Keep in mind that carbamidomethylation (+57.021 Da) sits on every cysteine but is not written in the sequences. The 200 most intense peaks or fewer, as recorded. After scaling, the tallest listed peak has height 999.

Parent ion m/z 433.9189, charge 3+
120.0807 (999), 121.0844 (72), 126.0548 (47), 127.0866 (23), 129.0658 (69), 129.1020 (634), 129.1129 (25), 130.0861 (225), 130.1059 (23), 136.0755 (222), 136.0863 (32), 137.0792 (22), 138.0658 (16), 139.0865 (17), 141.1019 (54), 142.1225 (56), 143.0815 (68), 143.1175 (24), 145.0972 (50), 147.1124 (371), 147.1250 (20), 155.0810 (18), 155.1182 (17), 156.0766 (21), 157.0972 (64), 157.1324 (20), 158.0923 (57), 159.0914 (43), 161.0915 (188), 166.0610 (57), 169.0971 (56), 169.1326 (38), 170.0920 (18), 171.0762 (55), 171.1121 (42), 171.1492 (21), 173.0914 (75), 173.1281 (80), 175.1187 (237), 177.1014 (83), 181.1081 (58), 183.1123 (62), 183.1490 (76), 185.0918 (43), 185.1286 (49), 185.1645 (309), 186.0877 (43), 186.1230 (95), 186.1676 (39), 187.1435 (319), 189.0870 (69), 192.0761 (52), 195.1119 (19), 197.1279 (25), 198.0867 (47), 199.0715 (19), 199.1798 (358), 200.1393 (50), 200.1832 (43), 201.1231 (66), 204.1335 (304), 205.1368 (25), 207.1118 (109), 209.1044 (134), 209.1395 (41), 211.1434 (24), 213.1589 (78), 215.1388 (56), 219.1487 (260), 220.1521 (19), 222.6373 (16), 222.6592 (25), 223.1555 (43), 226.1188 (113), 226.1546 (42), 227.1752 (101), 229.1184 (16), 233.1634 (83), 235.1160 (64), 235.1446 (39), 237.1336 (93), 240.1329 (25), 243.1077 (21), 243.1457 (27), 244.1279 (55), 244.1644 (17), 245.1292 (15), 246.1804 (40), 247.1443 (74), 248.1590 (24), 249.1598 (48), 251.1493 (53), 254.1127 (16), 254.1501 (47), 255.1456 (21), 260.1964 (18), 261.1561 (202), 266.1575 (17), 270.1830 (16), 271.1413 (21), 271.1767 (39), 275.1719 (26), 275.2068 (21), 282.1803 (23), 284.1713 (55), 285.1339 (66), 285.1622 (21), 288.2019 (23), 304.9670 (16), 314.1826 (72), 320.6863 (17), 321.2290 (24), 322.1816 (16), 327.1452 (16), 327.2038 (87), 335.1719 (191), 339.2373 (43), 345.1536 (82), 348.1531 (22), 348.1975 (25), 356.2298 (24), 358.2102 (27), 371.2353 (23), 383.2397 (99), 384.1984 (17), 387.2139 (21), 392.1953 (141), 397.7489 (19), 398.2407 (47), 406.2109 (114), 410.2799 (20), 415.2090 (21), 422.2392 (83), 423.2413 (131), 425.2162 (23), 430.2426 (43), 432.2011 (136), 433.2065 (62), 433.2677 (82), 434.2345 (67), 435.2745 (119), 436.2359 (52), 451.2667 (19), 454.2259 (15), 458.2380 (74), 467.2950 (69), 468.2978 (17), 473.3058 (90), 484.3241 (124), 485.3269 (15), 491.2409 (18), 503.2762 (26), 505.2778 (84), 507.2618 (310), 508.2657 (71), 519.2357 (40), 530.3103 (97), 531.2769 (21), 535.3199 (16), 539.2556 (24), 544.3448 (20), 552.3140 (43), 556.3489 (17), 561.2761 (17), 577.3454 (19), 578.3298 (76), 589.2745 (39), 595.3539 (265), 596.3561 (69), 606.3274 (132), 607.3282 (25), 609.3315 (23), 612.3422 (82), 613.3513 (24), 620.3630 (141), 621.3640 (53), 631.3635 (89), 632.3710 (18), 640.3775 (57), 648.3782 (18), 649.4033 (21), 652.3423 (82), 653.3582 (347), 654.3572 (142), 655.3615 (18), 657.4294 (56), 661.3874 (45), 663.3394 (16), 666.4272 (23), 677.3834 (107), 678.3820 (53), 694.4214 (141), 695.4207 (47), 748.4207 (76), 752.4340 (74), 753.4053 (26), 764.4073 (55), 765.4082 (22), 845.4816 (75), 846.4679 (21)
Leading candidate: KPIAGQVVTAMGK
Estimated confidence: 99%
PTMs: none | Protein match: Paxillin (Pxn, Q8VI36) | Location: 363-375 | Organism: Mus musculus | Observed mass: 1298.735 Da | Residues whose order the peaks leave open: K1-P2
Fragment assignments: 129.1020 = y(1)-H2O | 147.1124 = y(1) | 507.2618 = y(5) | 204.1335 = y(2) | 595.3539 = b(6) | 130.0861 = y(1)-NH3 | 335.1719 = y(3) | 694.4214 = b(7) | 606.3274 = y(6) | 406.2109 = y(4) | 186.1230 = y(2)-H2O | 578.3298 = b(6)-NH3 | 508.2657 = y(5) isotope | 467.2950 = b(5) | 596.3561 = b(6) isotope | 695.4207 = b(7) isotope | 339.2373 = b(3) | 226.1546 = b(2) | 607.3282 = y(6) isotope | 197.1279 = b(4)-NH3++ | 205.1368 = y(2) isotope | 321.2290 = b(3)-H2O | 130.1059 = y(1)-H2O isotope | 666.4272 = a(7) | 410.2799 = b(4) | 577.3454 = b(6)-H2O | 468.2978 = b(5) isotope

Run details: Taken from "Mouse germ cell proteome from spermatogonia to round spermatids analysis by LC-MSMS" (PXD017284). The biological material was derived from Mus musculus. Sample details: material: male germ cells; fraction: fraction 5. The peptides come from proteins digested with trypsin. MS2 spectra: HCD, acquired on Q Exactive HF.